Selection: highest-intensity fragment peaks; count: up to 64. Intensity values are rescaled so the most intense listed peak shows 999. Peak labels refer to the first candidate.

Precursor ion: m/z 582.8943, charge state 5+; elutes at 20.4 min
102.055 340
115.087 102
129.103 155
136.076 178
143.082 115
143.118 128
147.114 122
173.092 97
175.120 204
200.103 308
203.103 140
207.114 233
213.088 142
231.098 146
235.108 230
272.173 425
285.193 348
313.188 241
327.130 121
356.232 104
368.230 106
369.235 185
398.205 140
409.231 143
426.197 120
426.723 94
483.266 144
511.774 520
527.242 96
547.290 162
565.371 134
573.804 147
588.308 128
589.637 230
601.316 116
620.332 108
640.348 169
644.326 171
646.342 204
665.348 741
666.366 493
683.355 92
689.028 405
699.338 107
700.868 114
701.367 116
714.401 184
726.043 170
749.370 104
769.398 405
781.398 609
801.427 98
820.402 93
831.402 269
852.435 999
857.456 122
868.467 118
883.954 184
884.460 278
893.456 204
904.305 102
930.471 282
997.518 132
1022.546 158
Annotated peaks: 147.114 y1 +K, 640.348 y5, 769.398 y6 +E, 868.467 y7 +V, 644.326 y11++, 700.868 y12++ +I, 883.954 y15++ +TQH, 589.637 y15+++, 646.342 y17+++ +GI, 997.518 y18++ +G, 665.348 y18+++, 689.028 y19+++ +A, 231.098 b2 +ET, 129.103 y1-H2O, 213.088 b2-H2O, 327.130 b3-H2O, 426.197 b4-H2O, 527.242 b5-H2O, 699.338 b7-H2O, 102.055 a1, 203.103 a2, 136.076 immonium Y, 701.367 y12++ iso1, 884.460 y15++ iso1
Possible sequences:
1. ETNVTATEAGGITQHIGAYQVEHNNKK | 0.90
Mods: none
Formula: C123H196N38O44
Explained intensity: 36%
Bonds covered: 11 of 26
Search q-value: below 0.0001
Source protein: Translation initiation factor IF-2 (infB, A0A1M6B4N7)
Measured neutral mass: 2909.435 Da

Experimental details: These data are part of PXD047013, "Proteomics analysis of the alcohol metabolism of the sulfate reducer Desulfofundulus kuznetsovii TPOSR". The origin of the sample is Desulfofundulus sp. TPOSR. The sample: strain: TPOSR (DSM 110707); genome: GCF_011393055.1; material: cells; treatment: lactate (20 mM) as electron donor; time: mid-exponential phase. Digested with trypsin. MS2 spectra: HCD, acquired on Orbitrap Exploris 480.